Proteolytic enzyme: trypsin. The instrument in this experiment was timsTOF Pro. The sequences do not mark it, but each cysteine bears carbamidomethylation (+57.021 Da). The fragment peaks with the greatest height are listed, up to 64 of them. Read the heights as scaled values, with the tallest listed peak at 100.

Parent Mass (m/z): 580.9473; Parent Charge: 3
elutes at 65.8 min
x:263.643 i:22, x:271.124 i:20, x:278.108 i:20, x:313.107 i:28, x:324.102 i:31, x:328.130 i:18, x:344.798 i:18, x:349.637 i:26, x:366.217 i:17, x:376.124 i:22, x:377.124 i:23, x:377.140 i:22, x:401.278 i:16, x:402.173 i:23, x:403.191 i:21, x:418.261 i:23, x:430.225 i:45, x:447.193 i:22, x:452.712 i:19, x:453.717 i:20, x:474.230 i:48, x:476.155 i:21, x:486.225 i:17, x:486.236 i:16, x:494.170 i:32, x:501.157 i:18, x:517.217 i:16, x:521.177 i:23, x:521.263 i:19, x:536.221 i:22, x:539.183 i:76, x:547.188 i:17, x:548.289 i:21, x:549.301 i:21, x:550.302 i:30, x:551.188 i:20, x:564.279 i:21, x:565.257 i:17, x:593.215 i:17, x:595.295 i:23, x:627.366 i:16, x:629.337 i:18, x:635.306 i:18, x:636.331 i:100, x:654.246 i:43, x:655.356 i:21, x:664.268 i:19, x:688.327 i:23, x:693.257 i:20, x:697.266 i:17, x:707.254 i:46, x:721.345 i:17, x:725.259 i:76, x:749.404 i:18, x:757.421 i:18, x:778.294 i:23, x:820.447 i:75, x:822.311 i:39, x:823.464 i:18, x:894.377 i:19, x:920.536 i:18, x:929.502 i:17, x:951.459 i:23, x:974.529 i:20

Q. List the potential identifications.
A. YCNTWPVAISMLASK
Probability: 99%

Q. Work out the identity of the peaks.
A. 636.331 (y6) | 725.259 (b5) | 539.183 (b4) | 820.447 (y8) | 707.254 (b5-H2O) | 822.311 (b6) | 324.102 (b2) | 521.177 (b4-H2O) | 418.261 (y4) | 402.173 (int(NTW)) | 376.124 (int(CNT)) | 549.301 (y5) | 749.404 (y7) | 697.266 (a5)

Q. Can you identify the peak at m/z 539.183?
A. The signal at m/z 539.183 corresponds to b4, namely the first 4 residues (YCNT), charge 1+.

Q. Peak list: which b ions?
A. b2, b4, b5 and b6.

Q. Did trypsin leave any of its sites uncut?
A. None present.